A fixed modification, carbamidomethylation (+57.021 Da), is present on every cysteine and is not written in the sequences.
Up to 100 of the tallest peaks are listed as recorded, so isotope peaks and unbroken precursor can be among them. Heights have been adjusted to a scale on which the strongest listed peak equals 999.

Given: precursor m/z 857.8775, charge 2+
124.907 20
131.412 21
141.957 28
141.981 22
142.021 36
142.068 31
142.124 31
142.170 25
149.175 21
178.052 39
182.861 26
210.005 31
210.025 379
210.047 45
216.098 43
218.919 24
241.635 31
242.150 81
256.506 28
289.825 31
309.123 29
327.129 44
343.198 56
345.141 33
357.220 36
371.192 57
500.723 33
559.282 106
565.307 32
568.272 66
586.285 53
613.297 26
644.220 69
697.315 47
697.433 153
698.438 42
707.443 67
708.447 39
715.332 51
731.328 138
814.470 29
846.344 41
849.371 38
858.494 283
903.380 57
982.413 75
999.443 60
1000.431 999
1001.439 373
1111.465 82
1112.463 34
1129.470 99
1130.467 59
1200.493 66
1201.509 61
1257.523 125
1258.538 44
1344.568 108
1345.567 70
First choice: AGLESGAEPGDGDSDTTK[+8.0142]
Conf.: 99%
Mods: a heavy SILAC label on K18
Explained intensity: 64%
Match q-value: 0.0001
Protein: H/ACA ribonucleoprotein complex subunit DKC1 (DKC1, O60832)
Organism: Homo sapiens
Order taken from the database: A1-L3, G12-D13, S14-D15, T16-K18
Fragment matches: 1000.431 -> y10; 1001.439 -> y10 iso1; 731.328 -> y7; 1257.523 -> y13; 1344.568 -> y14; 559.282 -> y5; 1129.470 -> y11; 1111.465 -> y11-H2O; 242.150 -> b3; 982.413 -> y10-H2O; 1345.567 -> y14 iso1; 568.272 -> b7-H2O; 1200.493 -> y12; 1130.467 -> y11 iso1; 371.192 -> b4; 903.380 -> y9; 343.198 -> a4; 586.285 -> b7; 715.332 -> b8; 697.315 -> b8-H2O; 327.129 -> PGDG internal; 1258.538 -> y13 iso1; 216.098 -> SGA internal; 846.344 -> y8; 849.371 -> p-NH3^2+; 357.220 -> y3; 1112.463 -> y11-H2O iso1; 345.141 -> ESGA internal; 500.723 -> y10^2+

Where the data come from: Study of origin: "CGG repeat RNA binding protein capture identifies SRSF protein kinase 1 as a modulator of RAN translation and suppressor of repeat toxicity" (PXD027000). Taxon: Homo sapiens. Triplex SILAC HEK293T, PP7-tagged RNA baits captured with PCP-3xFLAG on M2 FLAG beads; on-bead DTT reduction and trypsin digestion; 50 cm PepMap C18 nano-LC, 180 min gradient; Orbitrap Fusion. The sample: strain: HEK293T; material: cells; extract: FLAG pull-down of PP7-tagged RNA. Enzyme used for proteolysis: trypsin. The fragmentation method was HCD, and the measurements were made on Orbitrap Fusion.